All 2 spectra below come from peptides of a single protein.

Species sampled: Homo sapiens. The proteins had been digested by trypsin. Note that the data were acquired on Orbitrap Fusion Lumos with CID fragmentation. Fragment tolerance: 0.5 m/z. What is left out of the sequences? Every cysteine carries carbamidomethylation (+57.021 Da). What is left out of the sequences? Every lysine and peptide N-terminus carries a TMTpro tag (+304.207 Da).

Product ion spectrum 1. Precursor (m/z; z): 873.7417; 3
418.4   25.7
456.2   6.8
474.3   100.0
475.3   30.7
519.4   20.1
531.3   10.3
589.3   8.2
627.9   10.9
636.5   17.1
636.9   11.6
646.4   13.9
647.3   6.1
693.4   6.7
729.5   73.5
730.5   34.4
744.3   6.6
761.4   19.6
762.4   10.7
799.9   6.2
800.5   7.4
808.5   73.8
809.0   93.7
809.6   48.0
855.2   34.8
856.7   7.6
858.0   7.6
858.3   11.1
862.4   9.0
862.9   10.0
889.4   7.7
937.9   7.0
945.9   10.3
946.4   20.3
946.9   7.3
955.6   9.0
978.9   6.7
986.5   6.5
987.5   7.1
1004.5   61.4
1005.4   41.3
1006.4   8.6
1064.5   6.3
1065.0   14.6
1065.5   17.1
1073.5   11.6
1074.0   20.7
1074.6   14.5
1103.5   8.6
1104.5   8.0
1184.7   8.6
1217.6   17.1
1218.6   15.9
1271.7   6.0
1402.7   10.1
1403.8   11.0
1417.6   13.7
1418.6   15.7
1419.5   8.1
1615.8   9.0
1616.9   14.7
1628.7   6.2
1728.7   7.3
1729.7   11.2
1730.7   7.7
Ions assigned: 474.3: y4 | 589.3: y5 +D | 646.4: y6 +G | 761.4: y7 +D | 889.4: y8 +Q | 1004.5: y9 +D | 1103.5: y10 +V | 1217.6: y11 +N | 945.9: y17²⁺ | 418.4: b1 +L | 519.4: b2 +T | 729.5: b4 +PL | 955.6: b6 +PE | 1184.7: b8 +DN | 1271.7: b9 +S | 636.5: b9²⁺ | 1402.7: b10 +M | 1615.8: b12 +NV | 808.5: b12²⁺ | 1073.5: b17²⁺ | 456.2: y4-H2O | 744.3: y7-NH3 | 986.5: y9-H2O | 1417.6: y13-H2O | 1418.6: y13-NH3 | 1064.5: b17-H2O²⁺ | 475.3: y4+i | 647.3: y6+i | 730.5: b4+i | 762.4: y7+i | 1005.4: y9+i | 1218.6: y11+i | 1403.8: b10+i | 1419.5: y13-NH3+i
Candidate peptides:
1. LTPLPEDNSMNVDQDGDPSDR (secure, 99%)

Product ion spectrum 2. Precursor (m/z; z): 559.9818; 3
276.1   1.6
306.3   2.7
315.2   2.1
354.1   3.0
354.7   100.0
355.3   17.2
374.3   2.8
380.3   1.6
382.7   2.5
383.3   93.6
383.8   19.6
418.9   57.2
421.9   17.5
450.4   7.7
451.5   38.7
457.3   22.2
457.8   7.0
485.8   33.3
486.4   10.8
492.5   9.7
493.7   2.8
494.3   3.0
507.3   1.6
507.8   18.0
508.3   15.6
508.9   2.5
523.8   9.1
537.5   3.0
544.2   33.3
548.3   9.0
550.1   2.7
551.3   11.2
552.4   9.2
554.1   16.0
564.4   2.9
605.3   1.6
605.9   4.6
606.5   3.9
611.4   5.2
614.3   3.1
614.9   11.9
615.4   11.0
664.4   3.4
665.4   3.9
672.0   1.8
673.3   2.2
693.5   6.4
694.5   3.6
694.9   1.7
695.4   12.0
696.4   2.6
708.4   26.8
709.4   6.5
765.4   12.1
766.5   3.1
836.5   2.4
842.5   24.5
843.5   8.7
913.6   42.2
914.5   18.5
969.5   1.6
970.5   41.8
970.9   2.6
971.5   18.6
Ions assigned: 451.5: y1 +K | 611.4: y2 +C | 306.3: y2²⁺ | 708.4: y3 +P | 354.7: y3²⁺ | 765.4: y4 +G | 383.3: y4²⁺ | 836.5: y5 +A | 418.9: y5²⁺ | 492.5: y6²⁺ +F | 695.4: b4 | 842.5: b5 +F | 421.9: b5²⁺ | 913.6: b6 +A | 457.3: b6²⁺ | 970.5: b7 +G | 485.8: b7²⁺ | 614.3: b9²⁺ +PC | 564.4: b3-H2O | 554.1: p-H2O³⁺ | 696.4: b4+i | 709.4: y3+i | 766.5: y4+i | 843.5: b5+i | 914.5: b6+i
Candidate peptides:
1. GYGLFAGPCK (secure, 99%)

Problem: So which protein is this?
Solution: DNA-dependent protein kinase catalytic subunit (PRKDC, P78527).